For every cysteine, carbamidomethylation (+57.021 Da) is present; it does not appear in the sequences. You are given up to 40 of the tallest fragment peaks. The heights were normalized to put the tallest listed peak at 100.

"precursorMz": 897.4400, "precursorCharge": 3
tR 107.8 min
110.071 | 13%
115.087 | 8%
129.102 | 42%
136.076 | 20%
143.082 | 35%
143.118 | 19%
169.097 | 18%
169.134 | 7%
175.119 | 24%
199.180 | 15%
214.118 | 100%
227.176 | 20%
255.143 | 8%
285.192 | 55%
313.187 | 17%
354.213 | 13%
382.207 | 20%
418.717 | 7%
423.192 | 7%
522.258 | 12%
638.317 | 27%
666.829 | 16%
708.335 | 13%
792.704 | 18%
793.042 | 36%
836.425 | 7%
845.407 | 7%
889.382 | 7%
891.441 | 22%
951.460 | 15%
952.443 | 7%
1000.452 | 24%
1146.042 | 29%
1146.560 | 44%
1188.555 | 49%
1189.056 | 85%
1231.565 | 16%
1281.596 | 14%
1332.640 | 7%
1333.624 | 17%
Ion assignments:
175.119 → y1
708.335 → y5
836.425 → y6
418.717 → y6^2+
951.460 → y7
638.317 → y10^2+
1332.640 → y11
666.829 → y11^2+
845.407 → y14^2+
1146.042 → y19^2+
1281.596 → y22^2+
285.192 → b3
382.207 → b4-H2O
891.441 → parent-H2O^3+
Candidate sequences:
1. KVGN[Deamidated]PFELDTQQGPQVDKEQFER (0.60)
2. KVGNPFELDTQQGPQVDKEQFER as its M+1 isotope (0.20)
3. other (0.20)
From protein: Aldehyde dehydrogenase X, mitochondrial (ALDH1B1, P30837)

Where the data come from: Species: Homo sapiens. Sample details: material: prostate tissue, FFPE radical prostatectomy; method: Super-SILAC spike-in standard, Q Exactive; extract: whole cell protein extract, FASP digest, SAX fractionation. Digested with trypsin. Fragmented using HCD.